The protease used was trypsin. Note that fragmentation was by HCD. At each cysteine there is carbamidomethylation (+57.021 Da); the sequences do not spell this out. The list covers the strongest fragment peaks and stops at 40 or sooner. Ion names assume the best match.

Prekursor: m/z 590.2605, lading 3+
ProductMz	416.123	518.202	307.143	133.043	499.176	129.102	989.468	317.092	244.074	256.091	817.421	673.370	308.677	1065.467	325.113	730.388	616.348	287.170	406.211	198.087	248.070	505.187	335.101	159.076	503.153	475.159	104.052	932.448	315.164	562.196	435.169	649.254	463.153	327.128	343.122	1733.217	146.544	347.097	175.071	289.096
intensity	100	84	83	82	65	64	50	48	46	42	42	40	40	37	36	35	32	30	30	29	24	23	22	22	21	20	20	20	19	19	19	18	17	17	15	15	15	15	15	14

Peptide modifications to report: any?
No, there is none to report.

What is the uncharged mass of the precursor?
1767.760 Da, obtained as 3 × (m/z − 1.00728).

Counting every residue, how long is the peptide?
18 residues in total.

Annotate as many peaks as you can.
307.143: y2 +CK
406.211: y3 +V
616.348: y5 +PL
308.677: y5 2+
673.370: y6 +G
730.388: y7 +G
817.421: y8 +S
932.448: y9 +D
989.468: y10 +G
159.076: b2 +AS
315.164: b4 +GV
649.254: b7 +SSC
129.102: y1-H2O
198.087: b3-H2O
287.170: a4
317.092: internal SSC-H2O
335.101: internal SSC
104.052: immonium M
133.043: immonium C(cam)

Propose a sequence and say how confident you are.
ASGVSSCMGDSGGPLVCK [99%]

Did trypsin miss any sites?
It has none.

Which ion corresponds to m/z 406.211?
The peak at m/z 406.211 is the ion y3, which here means the last 3 residues (VCK), charge 1+.